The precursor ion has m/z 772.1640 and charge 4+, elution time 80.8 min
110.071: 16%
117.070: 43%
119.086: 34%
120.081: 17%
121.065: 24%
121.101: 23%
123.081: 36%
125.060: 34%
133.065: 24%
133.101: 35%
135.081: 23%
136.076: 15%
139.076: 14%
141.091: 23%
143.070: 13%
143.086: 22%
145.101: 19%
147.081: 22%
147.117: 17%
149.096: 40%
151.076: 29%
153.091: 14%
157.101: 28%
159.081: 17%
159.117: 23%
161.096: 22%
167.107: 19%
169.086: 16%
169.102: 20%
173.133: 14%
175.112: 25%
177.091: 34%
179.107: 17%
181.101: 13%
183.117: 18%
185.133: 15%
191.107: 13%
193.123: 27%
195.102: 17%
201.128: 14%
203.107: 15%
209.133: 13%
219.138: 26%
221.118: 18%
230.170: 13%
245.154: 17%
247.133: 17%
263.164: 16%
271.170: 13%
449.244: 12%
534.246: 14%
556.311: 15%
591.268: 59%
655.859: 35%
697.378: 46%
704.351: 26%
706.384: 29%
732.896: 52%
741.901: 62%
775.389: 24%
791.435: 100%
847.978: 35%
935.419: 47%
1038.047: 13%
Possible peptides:
  (+229.16)-IVGC(+57.02)THITAQTAVLIETLC(+57.02)ALGAQC(+57.02)R: 90%
PTMs: a TMT 6/10/11-plex tag on the N-terminus, carbamidomethylation on C4, carbamidomethylation on C19 and carbamidomethylation on C25; Error: +5.9 ppm; Backbone bonds with an ion: 12 of 25; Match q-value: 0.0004; From protein: S-adenosylhomocysteine hydrolase-like protein 1 (Ahcyl1, Q80SW1); Precursor neutral mass: 3084.627 Da; Residues the ladder does not order: I1-H6, I7-T8, A9-Q10, I15-L18, A23-R26
Fragment assignments: 791.435 is b13^2 | 741.901 is b12^2 | 591.268 is y5 | 732.896 is b12-H2O^2 | 935.419 is y8 | 697.378 is b11-H2O^2 | 847.978 is b14^2 | 655.859 is b10^2 | 706.384 is b11^2 | 704.351 is y6 | 775.389 is y7 | 110.071 is imm(H) | 556.311 is b8^2 | 534.246 is y4 | 230.170 is whole tag | 449.244 is b6^2

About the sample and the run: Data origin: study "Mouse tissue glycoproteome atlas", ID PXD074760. Organism of origin: Mus musculus. Protein cleavage by trypsin. Data were collected with HCD fragmentation on Orbitrap Exploris 240.